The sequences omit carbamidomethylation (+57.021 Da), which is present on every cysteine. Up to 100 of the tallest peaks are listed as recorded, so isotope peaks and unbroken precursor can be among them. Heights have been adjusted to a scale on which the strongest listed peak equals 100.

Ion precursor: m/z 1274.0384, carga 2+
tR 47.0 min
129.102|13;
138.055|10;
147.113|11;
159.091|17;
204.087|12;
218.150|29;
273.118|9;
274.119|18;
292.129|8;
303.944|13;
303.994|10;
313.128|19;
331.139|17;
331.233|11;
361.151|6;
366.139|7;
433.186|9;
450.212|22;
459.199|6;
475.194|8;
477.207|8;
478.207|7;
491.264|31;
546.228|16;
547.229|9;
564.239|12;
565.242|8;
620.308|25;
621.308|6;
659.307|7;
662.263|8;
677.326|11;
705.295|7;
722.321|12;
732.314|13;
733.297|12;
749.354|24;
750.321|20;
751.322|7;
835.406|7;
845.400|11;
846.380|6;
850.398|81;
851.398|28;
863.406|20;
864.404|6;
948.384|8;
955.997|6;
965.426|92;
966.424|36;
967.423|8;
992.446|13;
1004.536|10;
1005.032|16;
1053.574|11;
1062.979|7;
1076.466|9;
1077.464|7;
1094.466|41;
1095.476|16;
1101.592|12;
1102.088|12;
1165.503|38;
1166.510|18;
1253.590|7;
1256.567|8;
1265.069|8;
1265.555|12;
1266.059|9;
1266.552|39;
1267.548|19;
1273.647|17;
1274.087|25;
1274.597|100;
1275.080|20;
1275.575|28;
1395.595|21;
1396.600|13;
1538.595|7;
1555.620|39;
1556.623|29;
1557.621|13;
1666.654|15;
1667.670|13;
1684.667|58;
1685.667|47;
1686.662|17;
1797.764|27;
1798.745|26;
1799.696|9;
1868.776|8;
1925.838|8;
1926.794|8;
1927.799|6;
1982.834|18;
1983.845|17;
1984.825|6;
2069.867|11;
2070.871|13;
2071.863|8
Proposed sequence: WSGFSGGAIECETAEN(+0.98)TEECIAK, probability 0.99
Modifications: deamidation on N16
Formula: C106H159N27O42S2
Error: +1.8 ppm
Cleavages seen: 20 of 22
Protein match: Serotransferrin (TF, Q29443)
Species: Bos taurus
Neutral mass: 2546.062 Da
Explained peaks:
129.102	y1-18
147.113	y1
159.091	immonium W
218.150	y2
273.118	internal SGGA
274.119	b2
292.129	internal SGF
313.128	b3-18
331.139	b3
331.233	y3
491.264	y4
620.308	y5
621.308	y5+i
722.321	a8
732.314	b8-18
749.354	y6
750.321	b8
751.322	b8+i
835.406	a9
845.400	b9-18
850.398	y7
851.398	y7+i
863.406	b9
864.404	b9+i
965.426	y8
966.424	y8+i
967.423	y8+2i
992.446	b10
1076.466	y9-18
1077.464	y9-18+i
1094.466	y9
1095.476	y9+i
1165.503	y10
1166.510	y10+i
1266.552	y11
1267.548	y11+i
1395.595	y12
1396.600	y12+i
1538.595	y13-17
1555.620	y13
1556.623	y13+i
1557.621	y13+2i
1666.654	y14-18
1667.670	y14-18+i
1684.667	y14
1685.667	y14+i
1686.662	y14+2i
1797.764	y15
1868.776	y16
1982.834	y18
1983.845	y18+i
2069.867	y19
2070.871	y19+i
2071.863	y19+2i

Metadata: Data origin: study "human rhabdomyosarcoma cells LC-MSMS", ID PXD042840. This one is from Homo sapiens. The protein sample was treated with trypsin for digestion. Data were collected with HCD fragmentation on Q Exactive HF.